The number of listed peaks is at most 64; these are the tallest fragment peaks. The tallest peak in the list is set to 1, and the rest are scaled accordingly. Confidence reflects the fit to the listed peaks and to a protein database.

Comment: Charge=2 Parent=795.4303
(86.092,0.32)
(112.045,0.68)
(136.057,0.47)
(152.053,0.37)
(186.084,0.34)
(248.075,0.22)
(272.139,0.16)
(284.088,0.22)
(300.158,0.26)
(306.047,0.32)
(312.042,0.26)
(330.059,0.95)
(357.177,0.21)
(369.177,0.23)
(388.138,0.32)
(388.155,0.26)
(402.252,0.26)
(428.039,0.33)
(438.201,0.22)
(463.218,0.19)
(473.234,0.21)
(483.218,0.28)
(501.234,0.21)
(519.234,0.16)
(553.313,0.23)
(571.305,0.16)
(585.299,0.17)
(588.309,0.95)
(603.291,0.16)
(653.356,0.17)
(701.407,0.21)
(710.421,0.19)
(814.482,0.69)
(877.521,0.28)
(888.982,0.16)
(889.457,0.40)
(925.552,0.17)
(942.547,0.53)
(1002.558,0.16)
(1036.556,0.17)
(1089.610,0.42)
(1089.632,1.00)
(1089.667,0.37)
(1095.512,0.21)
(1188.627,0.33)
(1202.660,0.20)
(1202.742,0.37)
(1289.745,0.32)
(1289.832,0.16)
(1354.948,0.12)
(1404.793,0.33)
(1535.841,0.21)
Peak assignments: 588.31 (y5), 814.48 (y7), 942.55 (y8), 1089.61 (y9), 889.46 (b8), 186.08 (b2), 1289.75 (y11), 483.22 (b5-H2O), 300.16 (int LGE), 388.16 (b4), 402.25 (y3), 284.09 (b3-NH3), 501.23 (b5), 701.41 (y6), 272.14 (y2-NH3)
Sequence: NADSIFQLLGELNR
How sure: confident, 99%
Alternative assignments: none
PTMs: none; Bonds covered: 9 of 13; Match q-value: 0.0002; Order not fixed by the main ion series: N1-A2, G10-E11, L12-R14

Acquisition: Derived from Escherichia coli. For digestion, trypsin was used. Measured on TripleTOF 5600.